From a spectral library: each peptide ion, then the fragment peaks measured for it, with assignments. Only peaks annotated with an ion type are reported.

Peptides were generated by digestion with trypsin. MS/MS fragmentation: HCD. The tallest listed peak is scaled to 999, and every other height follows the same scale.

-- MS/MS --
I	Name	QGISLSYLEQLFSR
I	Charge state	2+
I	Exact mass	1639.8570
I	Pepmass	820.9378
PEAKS
(120.080 715) immonium F,
(136.075 396) immonium Y,
(168.075 212) b2-H2O,
(173.127 120) internal-IS-CO,
(175.118 293) y1,
(186.086 400) b2,
(201.121 154) internal-IS,
(262.147 130) y2,
(282.142 208) b3-NH3,
(299.169 399) b3,
(368.190 188) b4-H2O,
(369.173 217) b4-NH3,
(386.202 112) b4,
(409.217 162) y3,
(522.299 132) y4,
(650.355 262) y5,
(779.398 327) y6,
(811.922 402) p-H2O++,
(892.485 419) y7,
(1055.545 402) y8,
(1142.574 999) y9,
(1255.655 282) y10,
(1342.688 744) y11
Confidence: 0.99